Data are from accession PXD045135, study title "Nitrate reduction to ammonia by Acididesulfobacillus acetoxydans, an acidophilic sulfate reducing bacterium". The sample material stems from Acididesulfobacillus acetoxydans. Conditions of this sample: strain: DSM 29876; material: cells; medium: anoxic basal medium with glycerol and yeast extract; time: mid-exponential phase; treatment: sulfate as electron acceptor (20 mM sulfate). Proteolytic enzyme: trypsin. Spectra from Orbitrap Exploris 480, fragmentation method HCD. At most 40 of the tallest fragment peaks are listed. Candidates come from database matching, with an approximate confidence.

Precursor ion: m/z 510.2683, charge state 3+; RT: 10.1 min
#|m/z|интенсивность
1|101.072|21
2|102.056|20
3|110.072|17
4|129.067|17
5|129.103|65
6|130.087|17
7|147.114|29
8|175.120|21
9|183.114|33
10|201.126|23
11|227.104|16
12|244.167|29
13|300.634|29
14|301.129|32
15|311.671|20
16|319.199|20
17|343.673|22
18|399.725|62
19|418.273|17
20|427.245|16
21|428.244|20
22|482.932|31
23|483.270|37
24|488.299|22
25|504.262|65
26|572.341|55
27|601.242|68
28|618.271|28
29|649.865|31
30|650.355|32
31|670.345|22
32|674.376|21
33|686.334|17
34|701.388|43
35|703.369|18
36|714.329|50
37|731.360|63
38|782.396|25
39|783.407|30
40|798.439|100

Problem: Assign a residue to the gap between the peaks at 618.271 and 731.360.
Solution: Peak-to-peak difference 113.089; matches leucine or isoleucine (L/I), residue mass 113.084.

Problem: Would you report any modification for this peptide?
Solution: Yes (oxidation on M3).

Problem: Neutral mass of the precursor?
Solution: That works out to 1527.783 Da: (m/z − 1.00728) × 3.

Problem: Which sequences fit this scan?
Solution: QAM[Oxidation]RDIPEGPVTAK, 99%

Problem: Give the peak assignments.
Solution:
y1: 147.114
y3: 319.199
y4: 418.273
y6: 572.341
y7: 701.388
y8: 798.439
y8++: 399.725
b5: 618.271
b6: 731.360
y1-H2O: 129.103
y1-NH3: 130.087
y2-NH3: 201.126
b5-NH3: 601.242
b5-H2O++: 300.634
b5-NH3++: 301.129
b6-NH3: 714.329
a1: 101.072
precursor-H2O+++: 504.262
PE internal: 227.104
immonium E: 102.056

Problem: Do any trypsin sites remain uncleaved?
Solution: The sequence shows 1: after R4.

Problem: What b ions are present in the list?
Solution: b5 and b6.

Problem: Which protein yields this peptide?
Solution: NADH-quinone oxidoreductase subunit D (nuoD, A0A8S0X0P8), residues 275 to 288.